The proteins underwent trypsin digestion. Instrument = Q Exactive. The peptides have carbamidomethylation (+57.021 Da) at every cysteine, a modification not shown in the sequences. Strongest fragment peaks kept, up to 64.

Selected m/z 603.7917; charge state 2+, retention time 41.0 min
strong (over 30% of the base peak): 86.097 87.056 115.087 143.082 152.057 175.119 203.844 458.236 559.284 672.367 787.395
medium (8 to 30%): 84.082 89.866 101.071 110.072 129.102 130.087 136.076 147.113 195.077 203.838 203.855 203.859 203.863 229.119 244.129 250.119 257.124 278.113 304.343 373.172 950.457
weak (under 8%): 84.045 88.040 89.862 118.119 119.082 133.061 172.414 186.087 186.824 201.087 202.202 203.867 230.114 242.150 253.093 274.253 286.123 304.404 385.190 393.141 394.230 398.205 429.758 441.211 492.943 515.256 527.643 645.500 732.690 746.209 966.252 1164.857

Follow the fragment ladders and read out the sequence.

Neutral precursor mass: 1205.569 Da, from m/z 603.7917 at charge 2+.

We read the y series from the C-terminus, starting from water plus a proton (19.018):
y1 175.119: +156.101 = R
y 458.236: +283.117 = maybe P + W; order not shown
y 559.284: +101.048 = T
y 672.367: +113.083 = L/I
y 787.395: +115.028 = D
y 950.457: +163.062 = Y
From the last y ion to the intact peptide (MH+): 256.12 = possibly Q + Q

The b series is read from the N-terminus and starts from a proton (1.007):
b2 143.082: +142.075 = possibly A + A
b3 257.124: +114.042 = N

Reading, N- to C-terminus: [142.075 Da]NYDLT[283.117 Da]R (unresolved stretches are given as masses). Leu and Ile weigh the same, so both are written L.

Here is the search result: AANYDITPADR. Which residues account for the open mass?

142.075 Da is AA, whose residues add up to 142.074.
283.117 Da is PAD, whose residues add up to 283.117.
Calculated mass 1205.568 Da; observed 1205.569 Da.

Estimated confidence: firm, 99%
Fragment annotation: 86.10 -> immonium L/I, 87.06 -> immonium N, 88.04 -> immonium D, 115.09 -> a2, 136.08 -> immonium Y, 143.08 -> b2, 175.12 -> y1, 257.12 -> b3, 393.14 -> internal NYD, 441.21 -> y4-NH3, 458.24 -> y4, 559.28 -> y5, 672.37 -> y6, 787.40 -> y7, 950.46 -> y8